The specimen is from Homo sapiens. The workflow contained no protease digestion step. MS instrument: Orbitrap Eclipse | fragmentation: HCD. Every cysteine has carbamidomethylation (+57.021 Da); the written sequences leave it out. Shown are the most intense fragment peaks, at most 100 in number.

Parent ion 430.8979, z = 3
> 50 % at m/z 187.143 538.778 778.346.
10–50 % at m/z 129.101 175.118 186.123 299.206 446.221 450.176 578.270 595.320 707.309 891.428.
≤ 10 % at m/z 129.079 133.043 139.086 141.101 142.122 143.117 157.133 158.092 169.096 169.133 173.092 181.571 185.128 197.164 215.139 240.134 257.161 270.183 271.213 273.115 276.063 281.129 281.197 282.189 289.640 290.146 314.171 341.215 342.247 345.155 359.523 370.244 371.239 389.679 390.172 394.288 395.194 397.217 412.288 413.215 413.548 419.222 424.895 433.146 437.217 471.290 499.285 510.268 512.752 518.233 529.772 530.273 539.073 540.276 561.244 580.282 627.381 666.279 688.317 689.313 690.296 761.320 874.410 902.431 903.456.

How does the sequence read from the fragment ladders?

Neutral precursor mass: 1289.672 Da, from m/z 430.8979 at charge 3+.

y series, read from the C-terminus, starting from water plus a proton (19.018):
y1 175.118: +156.100 = R
y2 290.146: +115.028 = D
y3 450.176: +160.030 = C(+57.02)
y4 578.270: +128.094 = K
y5 707.309: +129.039 = E
y6 778.346: +71.037 = A
y7 891.428: +113.082 = L/I
Spacing between the final y ion and MH+: 399.25 = a stretch of undetermined residues

From these steps alone: <399.25>LAEKCDR. Each L may be isoleucine.

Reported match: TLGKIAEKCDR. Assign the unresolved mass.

399.25: TLGK, 399.248 by calculation
Calculated mass 1289.676 Da; observed 1289.672 Da.

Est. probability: 0.99
Peak annotations: 187.14 a2 | 538.78 y9 2+ | 778.35 y6 | 186.12 int GK | 891.43 y7 | 578.27 y4 | 450.18 y3 | 175.12 y1 | 707.31 y5 | 446.22 y7 2+ | 595.32 y10 2+ | 299.21 int LGK | 215.14 b2 | 397.22 y10 3+ | 510.27 y8 2+ | 389.68 y6 2+ | 424.90 p-H2O 3+ | 370.24 int GKIA | 290.15 y2 | 530.27 y9-H2O 2+ isotope | 761.32 y6-NH3 | 529.77 y9-H2O 2+ | 345.16 y5-H2O 2+ | 412.29 int LGKI | 289.64 y4 2+ | 359.52 y9 3+ | 433.15 y3-NH3 | 561.24 y4-NH3 | 281.13 y4-NH3 2+ | 437.22 y7-H2O 2+ | 276.06 int CD | 185.13 int IA | 874.41 y7-NH3 | 133.04 imm. C(cam) | 158.09 y1-NH3 | 157.13 int IA-CO | 314.17 int IAE | 273.12 y2-NH3